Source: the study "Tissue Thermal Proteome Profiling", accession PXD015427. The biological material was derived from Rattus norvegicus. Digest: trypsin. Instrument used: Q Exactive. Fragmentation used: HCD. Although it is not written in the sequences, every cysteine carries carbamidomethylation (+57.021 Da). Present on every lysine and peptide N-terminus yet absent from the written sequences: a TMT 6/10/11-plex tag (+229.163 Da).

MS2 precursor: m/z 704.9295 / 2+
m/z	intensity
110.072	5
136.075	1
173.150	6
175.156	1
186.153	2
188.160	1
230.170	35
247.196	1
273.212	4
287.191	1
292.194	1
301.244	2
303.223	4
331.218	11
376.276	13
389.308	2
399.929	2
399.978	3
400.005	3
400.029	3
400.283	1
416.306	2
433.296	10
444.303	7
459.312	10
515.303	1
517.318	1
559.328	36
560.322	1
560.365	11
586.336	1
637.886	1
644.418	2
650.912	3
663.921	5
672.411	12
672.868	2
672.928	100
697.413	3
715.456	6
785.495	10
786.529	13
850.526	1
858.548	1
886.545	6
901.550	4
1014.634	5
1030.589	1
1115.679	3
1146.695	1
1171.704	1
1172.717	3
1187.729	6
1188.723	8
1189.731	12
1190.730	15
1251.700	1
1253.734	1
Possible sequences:
* TLDLLTM(ox)K - near certain, 99%
Molecular formula: C57[13C]8H115N11[15N]2O18S
Monoisotopic mass: 1407.8413 Da
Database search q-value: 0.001
Protein: Septin-10 (Septin10, Q5PQK1)
Precursor neutral mass: 1407.844 Da
Order not shown by the fragments: none
Peak annotations:
y1: 376.28
y5: 850.53
b1: 331.22
b2: 444.30
b3: 559.33
b4: 672.41
b5: 785.50
b6: 886.55
y2-CH4SO: 459.31
y5-CH4SO: 786.53
y6-CH4SO: 901.55
y7-CH4SO: 1014.63
a1: 303.22
a2: 416.31
a4: 644.42
a6: 858.55
precursor-CH4SO++: 672.93
intact tag: 230.17